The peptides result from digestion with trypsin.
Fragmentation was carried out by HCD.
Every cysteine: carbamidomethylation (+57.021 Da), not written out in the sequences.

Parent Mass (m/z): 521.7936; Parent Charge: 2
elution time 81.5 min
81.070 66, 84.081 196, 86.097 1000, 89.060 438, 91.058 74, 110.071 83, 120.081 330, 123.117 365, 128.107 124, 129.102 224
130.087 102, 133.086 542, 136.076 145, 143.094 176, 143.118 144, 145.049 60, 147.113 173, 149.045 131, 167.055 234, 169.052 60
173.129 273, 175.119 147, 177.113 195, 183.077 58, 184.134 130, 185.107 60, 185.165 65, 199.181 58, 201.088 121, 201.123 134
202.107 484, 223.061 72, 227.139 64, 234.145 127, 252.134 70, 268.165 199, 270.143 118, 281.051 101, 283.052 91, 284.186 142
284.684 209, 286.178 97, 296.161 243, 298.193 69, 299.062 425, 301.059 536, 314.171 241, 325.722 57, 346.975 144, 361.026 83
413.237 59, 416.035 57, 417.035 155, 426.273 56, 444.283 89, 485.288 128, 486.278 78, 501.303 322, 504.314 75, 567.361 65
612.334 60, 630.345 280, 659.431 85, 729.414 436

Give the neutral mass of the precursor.
Subtract 1.00728 from the m/z and multiply the result by 2: 1041.573 Da.

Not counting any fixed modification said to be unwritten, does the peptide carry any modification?
Yes. Mods: acetylation on the N-terminus.

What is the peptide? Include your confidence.
(ac)-ASIVEGPLSK (0.99)

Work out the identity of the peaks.
84.081  Imm-K-NH3
86.097  Imm-L/I
129.102  y1-H2O
130.087  y1-NH3
147.113  y1
183.077  b2-H2O
201.088  b2
234.145  y2
268.165  int(GPL)
286.178  a3
296.161  b3-H2O
314.171  b3
413.237  b4
426.273  y4-H2O
444.283  y4
501.303  y5
612.334  y6-H2O
630.345  y6
729.414  y7